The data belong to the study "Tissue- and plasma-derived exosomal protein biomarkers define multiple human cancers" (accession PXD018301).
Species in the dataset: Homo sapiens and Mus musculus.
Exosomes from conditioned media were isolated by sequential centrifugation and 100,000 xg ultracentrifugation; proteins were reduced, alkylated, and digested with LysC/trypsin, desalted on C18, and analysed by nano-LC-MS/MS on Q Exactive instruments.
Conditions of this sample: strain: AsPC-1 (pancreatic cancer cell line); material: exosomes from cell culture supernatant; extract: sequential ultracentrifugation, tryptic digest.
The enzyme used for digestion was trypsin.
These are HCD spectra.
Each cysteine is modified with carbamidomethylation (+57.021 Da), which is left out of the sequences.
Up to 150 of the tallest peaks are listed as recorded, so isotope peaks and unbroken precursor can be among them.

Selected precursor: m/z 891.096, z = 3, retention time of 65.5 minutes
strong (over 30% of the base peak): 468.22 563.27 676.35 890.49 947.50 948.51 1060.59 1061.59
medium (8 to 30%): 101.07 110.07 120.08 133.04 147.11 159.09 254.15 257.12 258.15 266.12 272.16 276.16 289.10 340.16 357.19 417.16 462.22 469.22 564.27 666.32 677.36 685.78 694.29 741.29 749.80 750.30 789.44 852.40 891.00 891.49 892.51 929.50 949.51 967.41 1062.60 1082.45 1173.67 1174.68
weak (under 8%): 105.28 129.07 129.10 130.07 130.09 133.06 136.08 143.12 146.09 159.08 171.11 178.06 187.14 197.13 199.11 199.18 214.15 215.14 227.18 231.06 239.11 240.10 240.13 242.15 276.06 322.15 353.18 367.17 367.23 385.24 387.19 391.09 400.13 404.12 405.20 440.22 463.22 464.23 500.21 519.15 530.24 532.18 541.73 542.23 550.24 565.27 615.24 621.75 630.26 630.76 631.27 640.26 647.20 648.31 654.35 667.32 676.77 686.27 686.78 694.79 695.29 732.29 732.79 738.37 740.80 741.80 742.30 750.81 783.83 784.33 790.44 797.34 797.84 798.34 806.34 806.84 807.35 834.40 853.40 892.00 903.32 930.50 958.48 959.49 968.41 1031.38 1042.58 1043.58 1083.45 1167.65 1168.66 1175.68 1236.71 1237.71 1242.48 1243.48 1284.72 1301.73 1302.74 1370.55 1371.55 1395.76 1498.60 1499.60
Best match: TTHQPTWDDCQQLLGTLLTGEEK [0.99]
Explained intensity: 78% | Neutral mass: 2670.266 Da | Stretches of unproven order: T1-H3, P5-T6, G15-T16
Explained peaks:
- 101.07: Imm-Q
- 110.07: Imm-H
- 129.10: y1-H2O
- 130.09: y1-NH3
- 133.04: Imm-C(cam)
- 143.12: int. LG-CO
- 147.11: y1
- 159.08: int. GT
- 159.09: Imm-W
- 171.11: int. LG
- 187.14: int. TL-CO
- 197.13: int. TL-H2O
- 199.11: int. PT
- 199.18: int. LL-CO
- 214.15: int. QL-CO
- 215.14: int. TL
- 227.18: int. LL
- 231.06: int. DD
- 239.11: int. TH
- 242.15: int. QL
- 254.15: int. LGT-H2O
- 257.12: int. QQ
- 258.15: y2-H2O
- 266.12: int. HQ
- 272.16: int. LGT
- 276.06: int. DC
- 276.16: y2
- 289.10: int. CQ
- 322.15: b3-H2O
- 340.16: b3
- 367.17: int. THQ
- 385.24: int. LLGT
- 387.19: y3-H2O
- 391.09: int. DDC
- 404.12: int. DCQ
- 405.20: y3
- 417.16: int. CQQ
- 440.22: a4
- 462.22: y4
- 463.22: y4 isotope
- 464.23: int. THQP
- 468.22: b4
- 469.22: b4 isotope
- 500.21: int. PTWD
- 519.15: int. DDCQ
- 530.24: int. CQQL
- 532.18: int. DCQQ
- 541.73: b9++
- 542.23: b9++ isotope
- 563.27: y5
- 564.27: y5 isotope
- 565.27: y5 2nd isotope
- 615.24: int. PTWDD
- 621.75: b10++
- 648.31: b6-H2O
- 666.32: b6
- 667.32: b6 isotope
- 676.35: y6
- 676.77: b11-H2O++
- 685.78: b11++
- 686.27: b11++ isotope
- 686.78: b11++ 2nd isotope
- 740.80: b12-H2O++
- 741.29: b12-NH3++
- 741.80: b12-NH3++ isotope
- 742.30: b12-NH3++ 2nd isotope
- 749.80: b12++
- 750.30: b12++ isotope
- 750.81: b12++ 2nd isotope
- 789.44: y7
- 790.44: y7 isotope
- 797.34: b13-H2O++
- 797.84: b13-NH3++
- 798.34: b13-NH3++ isotope
- 806.34: b13++
- 806.84: b13++ isotope
- 807.35: b13++ 2nd isotope
- 852.40: b7
- 853.40: b7 isotope
- 929.50: y9-H2O
- 930.50: y9-H2O isotope
- 947.50: y9
- 948.51: y9 isotope
- 949.51: y9 2nd isotope
- 1042.58: y10-H2O
- 1043.58: y10-H2O isotope
- 1060.59: y10
- 1061.59: y10 isotope
- 1062.60: y10 2nd isotope
- 1082.45: b9
- 1083.45: b9 isotope
- 1173.67: y11
- 1174.68: y11 isotope
- 1175.68: y11 2nd isotope
- 1242.48: b10
- 1243.48: b10 isotope
- 1301.73: y12
- 1302.74: y12 isotope
- 1370.55: b11
- 1371.55: b11 isotope
- 1498.60: b12
- 1499.60: b12 isotope